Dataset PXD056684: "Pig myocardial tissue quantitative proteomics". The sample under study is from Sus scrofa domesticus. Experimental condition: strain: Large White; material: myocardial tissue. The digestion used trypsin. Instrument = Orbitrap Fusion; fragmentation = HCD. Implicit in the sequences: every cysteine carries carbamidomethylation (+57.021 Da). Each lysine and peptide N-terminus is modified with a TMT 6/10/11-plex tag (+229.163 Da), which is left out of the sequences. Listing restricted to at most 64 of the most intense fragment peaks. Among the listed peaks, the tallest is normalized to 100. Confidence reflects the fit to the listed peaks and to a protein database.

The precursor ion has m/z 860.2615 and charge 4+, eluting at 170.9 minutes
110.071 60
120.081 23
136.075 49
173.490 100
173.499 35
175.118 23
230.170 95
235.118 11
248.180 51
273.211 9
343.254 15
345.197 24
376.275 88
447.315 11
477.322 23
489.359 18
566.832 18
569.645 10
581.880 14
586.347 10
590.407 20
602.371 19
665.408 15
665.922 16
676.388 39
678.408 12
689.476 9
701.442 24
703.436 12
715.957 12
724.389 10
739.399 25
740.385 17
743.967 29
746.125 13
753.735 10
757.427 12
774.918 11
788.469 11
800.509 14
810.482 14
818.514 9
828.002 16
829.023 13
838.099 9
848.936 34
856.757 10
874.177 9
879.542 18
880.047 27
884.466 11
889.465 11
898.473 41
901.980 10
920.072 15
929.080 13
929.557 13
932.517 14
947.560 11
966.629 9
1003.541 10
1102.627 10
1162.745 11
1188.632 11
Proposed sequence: LVSRPALPVPAVGIGTVHLQQQEEVLTK
Probability correct: 99%
Mods: only the fixed ones
Formula: C150[13C]8H267N39[15N]2O43
Monoisotopic mass: 3437.0176 Da
Error: -0.2 ppm
Share of listed intensity explained: 41%
Precursor neutral mass: 3437.017 Da
Residues whose order the peaks leave open: V2-L7, P8-V9, P10-A11, V12-G13, L19-Q21
Annotated peaks:
y1 +K 376.28
y2 +T 477.32
y3 +L 590.41
y4 +V 689.48
y5 +E 818.51
y6 +E 947.56
b1 +L 343.25
b7 966.63
b9 +PV 1162.75
b9^2 581.88
b11^2 +PA 665.92
b13^2 +VG 743.97
b14^2 +I 800.51
b15^2 +G 829.02
b16^2 +T 879.54
b17^2 +V 929.08
b18^3 +H 665.41
b21^3 +LQQ 788.47
b23^3 +QE 874.18
y6-H2O 929.56
b17-H2O^2 920.07
H immonium 110.07
tag ion 230.17
b16^2 iso1 880.05